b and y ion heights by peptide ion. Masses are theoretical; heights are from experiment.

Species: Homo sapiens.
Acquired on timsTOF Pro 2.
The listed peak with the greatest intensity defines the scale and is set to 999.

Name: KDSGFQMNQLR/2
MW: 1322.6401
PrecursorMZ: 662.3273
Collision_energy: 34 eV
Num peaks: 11
244.129 432 b2
416.262 64 y3
530.305 838 y4
535.251 754 b5
661.345 683 y5
663.310 999 b6
789.404 419 y6
936.472 851 y7
993.493 638 y8
1080.526 625 y9
1195.552 754 y10

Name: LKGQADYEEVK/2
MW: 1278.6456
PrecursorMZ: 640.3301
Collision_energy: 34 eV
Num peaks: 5
613.330 653 b6
782.357 836 y6
981.452 577 y8
1038.474 999 y9
1133.547 807 b10

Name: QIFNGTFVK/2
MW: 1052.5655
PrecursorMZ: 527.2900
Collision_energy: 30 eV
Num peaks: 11
242.150 128 b2
246.181 189 y2
389.218 80 b3
393.250 241 y3
494.297 119 y4
551.319 361 y5
661.330 121 b6
665.362 412 y6
812.430 999 y7
907.467 118 b8
925.514 88 y8

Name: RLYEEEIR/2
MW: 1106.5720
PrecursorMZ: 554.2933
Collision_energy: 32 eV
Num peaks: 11
288.203 532 y2
417.246 147 y3
433.256 93 b3
546.288 167 y4
562.298 204 b4
675.331 244 y5
691.341 381 b5
820.384 999 b6
838.394 68 y6
933.468 94 b7
951.478 154 y7

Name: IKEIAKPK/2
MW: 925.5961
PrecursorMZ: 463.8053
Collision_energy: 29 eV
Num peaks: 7
372.261 335 y3
443.298 268 y4
555.350 217 b5
556.382 354 y5
683.445 252 b6
685.424 999 y6
813.519 257 y7

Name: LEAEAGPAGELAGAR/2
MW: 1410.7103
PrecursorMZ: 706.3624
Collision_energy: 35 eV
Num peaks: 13
243.134 712 b2
303.178 999 y3
374.215 598 y4
443.214 835 b4
571.272 860 b6
616.341 950 y6
668.325 336 b7
673.363 639 y7
841.453 737 y9
898.474 516 y10
969.511 860 y11
1169.591 573 y13
1298.634 172 y14

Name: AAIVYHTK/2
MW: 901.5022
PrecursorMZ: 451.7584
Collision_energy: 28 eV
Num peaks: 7
256.166 508 b3
385.219 495 y3
548.283 999 y4
647.351 823 y5
655.356 466 b6
760.435 416 y6
831.472 651 y7

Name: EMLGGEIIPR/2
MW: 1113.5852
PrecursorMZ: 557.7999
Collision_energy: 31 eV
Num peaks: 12
261.090 370 b2
272.172 437 y2
374.174 241 b3
385.256 420 y3
431.196 268 b4
498.340 566 y4
617.260 500 b6
627.382 483 y5
684.404 698 y6
730.344 460 b7
741.425 999 y7
854.509 404 y8

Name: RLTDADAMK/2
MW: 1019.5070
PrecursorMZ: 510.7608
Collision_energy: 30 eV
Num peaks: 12
278.153 254 y2
349.190 125 y3
371.240 190 b3
464.217 59 y4
486.267 320 b4
535.254 144 y5
557.304 130 b5
650.281 92 y6
672.331 999 b6
743.368 283 b7
751.329 137 y7
874.409 425 b8

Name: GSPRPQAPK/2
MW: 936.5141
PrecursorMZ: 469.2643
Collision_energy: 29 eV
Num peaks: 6
315.203 817 y3
540.314 890 y5
623.326 999 b6
694.363 809 b7
696.415 503 y6
793.468 598 y7